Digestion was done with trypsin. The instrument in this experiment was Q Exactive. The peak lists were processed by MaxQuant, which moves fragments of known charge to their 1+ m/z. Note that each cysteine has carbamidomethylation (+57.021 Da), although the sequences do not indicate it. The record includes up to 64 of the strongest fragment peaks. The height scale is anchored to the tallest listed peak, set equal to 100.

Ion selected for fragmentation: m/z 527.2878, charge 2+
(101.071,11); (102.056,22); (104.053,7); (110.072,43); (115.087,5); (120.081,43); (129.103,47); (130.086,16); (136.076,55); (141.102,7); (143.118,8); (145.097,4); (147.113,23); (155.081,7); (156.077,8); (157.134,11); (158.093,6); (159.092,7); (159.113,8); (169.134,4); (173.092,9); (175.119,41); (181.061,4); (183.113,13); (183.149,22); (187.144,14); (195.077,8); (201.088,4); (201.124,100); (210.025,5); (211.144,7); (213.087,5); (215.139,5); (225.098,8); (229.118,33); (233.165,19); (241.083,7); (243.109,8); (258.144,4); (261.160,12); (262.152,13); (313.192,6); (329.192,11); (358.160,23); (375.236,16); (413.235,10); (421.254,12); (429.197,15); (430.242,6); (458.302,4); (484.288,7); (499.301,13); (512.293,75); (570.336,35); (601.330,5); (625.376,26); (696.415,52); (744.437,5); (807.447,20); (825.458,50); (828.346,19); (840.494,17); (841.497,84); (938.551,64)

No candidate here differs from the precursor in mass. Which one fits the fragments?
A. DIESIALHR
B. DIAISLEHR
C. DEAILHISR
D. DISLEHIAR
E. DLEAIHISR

The answer is E, DLEAIHISR. Matched b and y ions stand at 7 for A, 5 for B, 8 for C, 5 for D and 13 for E.

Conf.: secure, 99%
Marked peaks: a2 at 201.124, y4 at 512.293, y8 at 938.551, y6 at 696.415, y7 at 825.458, imm(H) at 110.072, y1 at 175.119, b2 at 229.118, y5 at 625.376, b3 at 358.160, imm(E) at 102.056, y7-H2O at 807.447, y3 at 375.236, b4 at 429.197, y2 at 262.152, y7++ at 413.235, int(EA-CO) at 173.092, y5++ at 313.192, y1-NH3 at 158.093, int(EA) at 201.088